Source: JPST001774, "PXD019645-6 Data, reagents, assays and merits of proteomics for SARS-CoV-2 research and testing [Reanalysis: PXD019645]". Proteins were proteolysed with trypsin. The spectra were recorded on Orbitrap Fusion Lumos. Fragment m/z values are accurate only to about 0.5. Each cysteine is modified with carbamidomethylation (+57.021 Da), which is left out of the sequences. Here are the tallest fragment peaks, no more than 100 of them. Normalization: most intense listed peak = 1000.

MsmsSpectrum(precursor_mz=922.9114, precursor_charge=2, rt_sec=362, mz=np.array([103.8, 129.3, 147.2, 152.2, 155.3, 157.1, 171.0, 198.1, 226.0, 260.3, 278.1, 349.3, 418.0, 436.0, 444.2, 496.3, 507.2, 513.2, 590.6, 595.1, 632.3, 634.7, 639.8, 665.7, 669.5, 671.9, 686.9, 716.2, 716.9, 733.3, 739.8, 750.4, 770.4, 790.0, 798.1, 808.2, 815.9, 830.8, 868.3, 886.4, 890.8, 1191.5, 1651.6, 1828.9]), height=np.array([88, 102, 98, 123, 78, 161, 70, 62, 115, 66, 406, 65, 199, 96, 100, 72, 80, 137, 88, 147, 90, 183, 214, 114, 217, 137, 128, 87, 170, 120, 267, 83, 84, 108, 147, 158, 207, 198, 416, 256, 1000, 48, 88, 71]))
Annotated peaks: y1 = 147.2 | y2 = 278.1 | y3 = 349.3 | y4 = 436.0 | y5 = 507.2 | y14^2 = 830.8 | b5 = 513.2 | b7 = 798.1 | b10 = 1191.5 | y2-H2O = 260.3 | b5-NH3 = 496.3 | a2 = 157.1 | a7 = 770.4 | imm M = 103.8
Rank 1: LAEQAERYDDM(ox)ASAMK [99%]
Calculated monoisotopic mass: 1843.8080 Da | Cleavages seen: 9 of 15 | Residues the ladder does not order: L1-A2, E3-A5, E6-R7, Y8-D10